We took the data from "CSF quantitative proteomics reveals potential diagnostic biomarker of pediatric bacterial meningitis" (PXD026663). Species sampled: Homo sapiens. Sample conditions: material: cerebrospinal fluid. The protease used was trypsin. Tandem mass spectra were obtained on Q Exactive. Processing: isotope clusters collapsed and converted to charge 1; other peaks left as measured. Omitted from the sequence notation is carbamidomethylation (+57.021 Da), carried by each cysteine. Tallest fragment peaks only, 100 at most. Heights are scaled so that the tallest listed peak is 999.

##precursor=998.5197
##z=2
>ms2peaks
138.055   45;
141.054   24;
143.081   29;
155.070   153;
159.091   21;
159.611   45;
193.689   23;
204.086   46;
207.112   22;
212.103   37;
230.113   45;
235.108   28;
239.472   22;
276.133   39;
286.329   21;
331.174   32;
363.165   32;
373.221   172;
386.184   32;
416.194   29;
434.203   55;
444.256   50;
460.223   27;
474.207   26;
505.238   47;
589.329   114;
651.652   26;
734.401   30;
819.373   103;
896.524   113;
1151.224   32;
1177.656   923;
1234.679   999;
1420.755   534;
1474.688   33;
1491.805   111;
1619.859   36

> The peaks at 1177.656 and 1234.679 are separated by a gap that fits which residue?
The gap comes to 57.023. The residue that fits is glycine (G), residue mass 57.021.

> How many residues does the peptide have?
19 residues.

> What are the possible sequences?
AASFQAWGPPSPELLAPTR
Confidence: almost certain, 99%
Other contenders: none in contention

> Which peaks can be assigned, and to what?
143.081 [b2], 159.091 [immonium W], 207.112 [int. SF-CO], 212.103 [b3-H2O], 230.113 [b3], 235.108 [int. SF], 276.133 [int. FQ], 363.165 [int. SFQ], 373.221 [y3], 386.184 [int. QAW], 434.203 [int. ASFQ], 444.256 [y4], 505.238 [b5], 589.329 [y11^2], 819.373 [b8], 896.524 [y8], 1177.656 [y11], 1234.679 [y12], 1420.755 [y13], 1491.805 [y14], 1619.859 [y15]

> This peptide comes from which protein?
Cathepsin F (CTSF, Q9UBX1), residues 26 to 44.

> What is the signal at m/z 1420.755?
That peak, m/z 1420.755, is y13: the last 13 residues (WGPPSPELLAPTR), charge 1+.